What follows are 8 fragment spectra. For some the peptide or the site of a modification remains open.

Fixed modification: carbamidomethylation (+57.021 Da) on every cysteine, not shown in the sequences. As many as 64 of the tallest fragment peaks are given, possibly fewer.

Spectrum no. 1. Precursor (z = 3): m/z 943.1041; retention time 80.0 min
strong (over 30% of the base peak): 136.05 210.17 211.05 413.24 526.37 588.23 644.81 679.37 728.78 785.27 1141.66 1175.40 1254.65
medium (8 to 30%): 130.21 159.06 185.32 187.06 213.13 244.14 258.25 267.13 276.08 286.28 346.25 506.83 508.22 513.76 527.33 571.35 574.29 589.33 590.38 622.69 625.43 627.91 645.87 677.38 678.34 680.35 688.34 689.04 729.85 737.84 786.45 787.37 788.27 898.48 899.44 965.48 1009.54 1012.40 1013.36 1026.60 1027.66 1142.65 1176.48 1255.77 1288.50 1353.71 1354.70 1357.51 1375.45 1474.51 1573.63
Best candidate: unassigned

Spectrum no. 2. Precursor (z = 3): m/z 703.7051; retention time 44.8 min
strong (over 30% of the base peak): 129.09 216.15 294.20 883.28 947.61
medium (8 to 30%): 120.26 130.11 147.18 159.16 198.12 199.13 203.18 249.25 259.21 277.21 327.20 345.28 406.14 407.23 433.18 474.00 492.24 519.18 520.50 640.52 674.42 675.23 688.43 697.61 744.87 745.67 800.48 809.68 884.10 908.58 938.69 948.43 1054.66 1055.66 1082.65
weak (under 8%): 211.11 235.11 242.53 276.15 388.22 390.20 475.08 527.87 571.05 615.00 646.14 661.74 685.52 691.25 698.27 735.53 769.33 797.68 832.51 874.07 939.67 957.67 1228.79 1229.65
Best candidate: SKEFQ[Deamidated]LFSSPHGKDLLFK
Assignment confidence: 0.98
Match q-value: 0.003
Assignments:
ion	m/z
F immonium	120.26
y(1)-H2O	129.09
y(1)	147.18
b(2)-H2O	198.12
b(2)	216.15
y(2)-H2O	276.15
y(2)-NH3	277.21
y(2)	294.20
b(3)-H2O	327.20
b(3)	345.28
y(3)-NH3	390.20
y(3)	407.23
b(4)	492.24
y(4)	520.50
y(9)²⁺	527.87
y(11)²⁺	615.00
y(12)²⁺	688.43
y(13)²⁺	744.87
y(14)-H2O²⁺	800.48
y(14)²⁺	809.68
y(15)-H2O²⁺	874.07
y(15)²⁺	883.28
b(16)²⁺	908.58
y(16)-H2O²⁺	938.69
y(16)²⁺	947.61
y(8)	957.67
y(9)	1054.66
y(9)+i	1055.66
y(11)	1228.79
y(11)+i	1229.65

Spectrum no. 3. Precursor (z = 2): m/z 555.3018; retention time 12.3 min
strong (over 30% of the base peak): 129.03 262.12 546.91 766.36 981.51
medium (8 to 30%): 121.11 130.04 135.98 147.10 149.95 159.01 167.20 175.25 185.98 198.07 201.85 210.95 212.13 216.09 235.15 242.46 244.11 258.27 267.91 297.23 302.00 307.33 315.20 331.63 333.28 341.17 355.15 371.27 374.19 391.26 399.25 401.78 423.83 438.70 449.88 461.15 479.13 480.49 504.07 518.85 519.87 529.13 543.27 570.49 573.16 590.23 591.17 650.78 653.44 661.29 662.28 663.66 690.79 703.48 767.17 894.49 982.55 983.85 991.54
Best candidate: KSQLVYQ[Deamidated]SR
Assignment confidence: 0.99
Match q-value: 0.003
Assignments:
ion	m/z
Y immonium	135.98
y(1)	175.25
b(2)-H2O	198.07
b(2)	216.09
y(2)-H2O	244.11
y(2)	262.12
y(3)-NH3	374.19
y(3)	391.26
y(5)	653.44
y(6)	766.36
y(6)+i	767.17
y(7)	894.49
y(8)	981.51
y(8)+i	982.55

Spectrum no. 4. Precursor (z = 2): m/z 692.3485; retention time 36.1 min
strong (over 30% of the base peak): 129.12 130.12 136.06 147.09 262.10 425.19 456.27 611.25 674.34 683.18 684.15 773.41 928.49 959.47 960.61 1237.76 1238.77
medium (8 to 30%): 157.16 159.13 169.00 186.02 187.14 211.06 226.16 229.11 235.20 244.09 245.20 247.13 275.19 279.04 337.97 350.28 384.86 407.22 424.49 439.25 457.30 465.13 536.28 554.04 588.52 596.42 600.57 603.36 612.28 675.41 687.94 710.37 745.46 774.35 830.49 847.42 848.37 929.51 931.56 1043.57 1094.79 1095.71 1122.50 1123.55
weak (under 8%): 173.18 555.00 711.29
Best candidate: RALDFAVGEYN[Deamidated]K
Assignment confidence: 0.99
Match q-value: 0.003
Assignments:
ion	m/z
a(1)	129.12
Y immonium	136.06
y(1)	147.09
b(2)-NH3	211.06
y(2)-H2O	244.09
y(2)	262.10
y(3)-H2O	407.22
y(3)	425.19
b(4)-NH3	439.25
b(4)	456.27
b(4)+i	457.30
y(4)-H2O	536.28
b(5)	603.36
y(5)	611.25
y(5)+i	612.28
b(6)	674.34
parent-H2O²⁺	683.18
parent-NH3²⁺	684.15
y(6)	710.37
y(6)+i	711.29
a(7)	745.46
b(7)	773.41
b(7)+i	774.35
b(8)	830.49
y(8)	928.49
y(8)+i	929.51
b(9)	959.47
b(9)+i	960.61
y(9)	1043.57
b(10)	1122.50
b(10)+i	1123.55

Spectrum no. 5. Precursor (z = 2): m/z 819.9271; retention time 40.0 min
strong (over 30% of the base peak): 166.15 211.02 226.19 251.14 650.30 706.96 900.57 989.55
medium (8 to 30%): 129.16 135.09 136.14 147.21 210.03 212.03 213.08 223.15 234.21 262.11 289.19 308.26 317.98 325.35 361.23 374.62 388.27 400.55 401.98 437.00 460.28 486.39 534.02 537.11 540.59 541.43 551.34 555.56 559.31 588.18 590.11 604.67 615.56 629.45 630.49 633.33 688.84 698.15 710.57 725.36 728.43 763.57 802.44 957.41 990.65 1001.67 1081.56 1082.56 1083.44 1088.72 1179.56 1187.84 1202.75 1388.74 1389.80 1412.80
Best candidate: IHGQ[Deamidated]NVPFDAVVVDK
Assignment confidence: 0.95
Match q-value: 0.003
Assignments:
ion	m/z
y(1)-H2O	129.16
y(1)	147.21
a(2)	223.15
b(2)	251.14
y(2)	262.11
b(3)	308.26
y(3)	361.23
y(4)	460.28
b(5)	551.34
y(5)	559.31
y(6)	630.49
b(6)-NH3	633.33
b(6)	650.30
y(7)-NH3	728.43
y(14)²⁺	763.57
y(9)	989.55
y(9)+i	990.65
y(10)	1088.72
b(11)	1179.56
y(11)	1202.75
y(13)	1388.74

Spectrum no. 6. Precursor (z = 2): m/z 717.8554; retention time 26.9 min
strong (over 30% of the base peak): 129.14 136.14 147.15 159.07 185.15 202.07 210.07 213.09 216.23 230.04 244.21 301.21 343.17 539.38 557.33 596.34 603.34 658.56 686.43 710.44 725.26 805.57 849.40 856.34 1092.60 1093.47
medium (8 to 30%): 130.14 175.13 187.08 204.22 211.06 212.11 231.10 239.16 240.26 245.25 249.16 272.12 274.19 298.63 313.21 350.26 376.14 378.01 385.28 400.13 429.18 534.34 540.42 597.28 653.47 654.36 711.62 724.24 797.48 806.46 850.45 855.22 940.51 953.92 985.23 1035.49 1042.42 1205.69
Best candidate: NDLGWYQ[Deamidated]QKPGK
Assignment confidence: 0.98
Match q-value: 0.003
Assignments:
ion	m/z
y(1)-H2O	129.14
Y immonium	136.14
y(1)	147.15
W immonium	159.07
y(2)-NH3	187.08
a(2)	202.07
y(2)	204.22
b(2)-NH3	213.09
b(2)	230.04
y(3)	301.21
b(3)	343.17
b(4)	400.13
y(4)	429.18
y(5)-H2O	539.38
y(5)	557.33
y(10)²⁺	603.34
y(6)	686.43
y(7)	849.40
y(7)+i	850.45
y(8)	1035.49
y(9)	1092.60
y(9)+i	1093.47
y(10)	1205.69

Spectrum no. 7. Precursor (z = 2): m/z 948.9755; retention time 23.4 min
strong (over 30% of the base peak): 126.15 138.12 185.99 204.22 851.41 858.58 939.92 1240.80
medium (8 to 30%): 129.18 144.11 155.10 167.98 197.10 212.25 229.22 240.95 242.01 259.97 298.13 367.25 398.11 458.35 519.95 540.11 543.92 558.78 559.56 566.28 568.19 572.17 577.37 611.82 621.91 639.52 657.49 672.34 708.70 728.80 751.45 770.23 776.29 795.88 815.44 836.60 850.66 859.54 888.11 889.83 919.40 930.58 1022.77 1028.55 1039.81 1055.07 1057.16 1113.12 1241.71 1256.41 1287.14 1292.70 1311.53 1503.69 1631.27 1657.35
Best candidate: IKTDGAAPN[Deamidated]VAPSDVGGGGGR
Assignment confidence: 0.95
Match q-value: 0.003
Assignments:
ion	m/z
b(4)	458.35
b(7)-H2O	639.52
b(7)	657.49
b(9)-H2O	851.41
y(10)	858.58
y(10)+i	859.54
parent-H2O²⁺	939.92
b(11)-NH3	1022.77
y(12)	1028.55
b(11)	1039.81
y(14)	1240.80
y(14)+i	1241.71
y(15)	1311.53

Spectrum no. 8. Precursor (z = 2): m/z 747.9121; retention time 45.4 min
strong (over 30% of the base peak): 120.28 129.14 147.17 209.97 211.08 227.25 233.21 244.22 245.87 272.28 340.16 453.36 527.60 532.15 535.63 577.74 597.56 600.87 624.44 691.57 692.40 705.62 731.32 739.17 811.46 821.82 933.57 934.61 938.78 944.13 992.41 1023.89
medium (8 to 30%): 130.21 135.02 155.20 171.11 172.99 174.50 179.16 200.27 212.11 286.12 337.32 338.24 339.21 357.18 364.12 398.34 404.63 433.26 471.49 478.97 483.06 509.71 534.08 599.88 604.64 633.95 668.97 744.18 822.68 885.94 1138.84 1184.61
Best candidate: TATCRTVAVKM[Oxidation]LK
Assignment confidence: 0.25
Other contenders: EDAIAPRTLPWPK picked at isotope +1 (prob. 0.20)
The evidence is split between these peptides.
Assignments, taking the likeliest candidate:
ion	m/z
y(1)	147.17
b(2)-H2O	155.20
y(8)²⁺	453.36
y(4)	535.63
b(6)	691.57
y(6)	705.62
parent-H2O²⁺	739.17

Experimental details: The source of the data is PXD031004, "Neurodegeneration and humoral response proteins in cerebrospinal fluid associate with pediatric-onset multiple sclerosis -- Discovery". This one is from Homo sapiens. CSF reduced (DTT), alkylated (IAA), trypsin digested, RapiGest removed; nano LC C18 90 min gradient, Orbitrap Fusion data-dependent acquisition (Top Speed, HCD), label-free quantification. Protease used: trypsin. Which instrument? Orbitrap Fusion. Fragment tolerance: 0.5 m/z.